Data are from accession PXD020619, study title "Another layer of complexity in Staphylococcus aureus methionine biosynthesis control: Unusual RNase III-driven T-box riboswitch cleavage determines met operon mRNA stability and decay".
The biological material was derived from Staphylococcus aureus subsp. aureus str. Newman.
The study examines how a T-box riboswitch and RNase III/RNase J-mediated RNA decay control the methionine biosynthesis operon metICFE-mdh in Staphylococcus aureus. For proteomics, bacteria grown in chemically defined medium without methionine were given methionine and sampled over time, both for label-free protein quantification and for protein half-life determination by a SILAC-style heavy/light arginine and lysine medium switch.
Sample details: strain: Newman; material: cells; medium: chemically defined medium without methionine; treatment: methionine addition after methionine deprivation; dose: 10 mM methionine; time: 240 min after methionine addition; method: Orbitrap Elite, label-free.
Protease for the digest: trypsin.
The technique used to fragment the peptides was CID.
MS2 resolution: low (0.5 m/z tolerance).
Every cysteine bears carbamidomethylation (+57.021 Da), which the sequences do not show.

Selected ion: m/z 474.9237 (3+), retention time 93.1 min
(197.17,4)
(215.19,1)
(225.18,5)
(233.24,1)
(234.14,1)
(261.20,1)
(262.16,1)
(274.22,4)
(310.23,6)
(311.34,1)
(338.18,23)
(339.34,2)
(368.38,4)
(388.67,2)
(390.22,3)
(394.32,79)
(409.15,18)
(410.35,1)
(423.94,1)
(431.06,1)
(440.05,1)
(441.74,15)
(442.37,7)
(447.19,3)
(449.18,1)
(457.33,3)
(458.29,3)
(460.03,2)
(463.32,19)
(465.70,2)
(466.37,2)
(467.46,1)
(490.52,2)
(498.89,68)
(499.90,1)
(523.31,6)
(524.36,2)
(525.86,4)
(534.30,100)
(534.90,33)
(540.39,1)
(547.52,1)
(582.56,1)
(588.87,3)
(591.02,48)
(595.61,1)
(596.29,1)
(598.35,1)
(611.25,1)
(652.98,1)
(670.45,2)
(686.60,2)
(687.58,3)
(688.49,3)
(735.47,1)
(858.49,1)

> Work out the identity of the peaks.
{"274.22": "y4^2", "368.38": "y6^2 +GM", "441.74": "y7^2 +F", "498.89": "y8^2 +N", "534.30": "y9^2 +A", "591.02": "y10^2 +L", "394.32": "y10^3", "225.18": "b2-18", "338.18": "b3-18", "409.15": "b4-18", "523.31": "b5-18", "524.36": "b5-18 M+1"}

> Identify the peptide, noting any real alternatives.
ELLANFGMPFRK (prob. 99%)

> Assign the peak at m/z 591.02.
m/z 591.02 is identified as y10^2, representing the last 10 residues (LANFGMPFRK), charge 2+.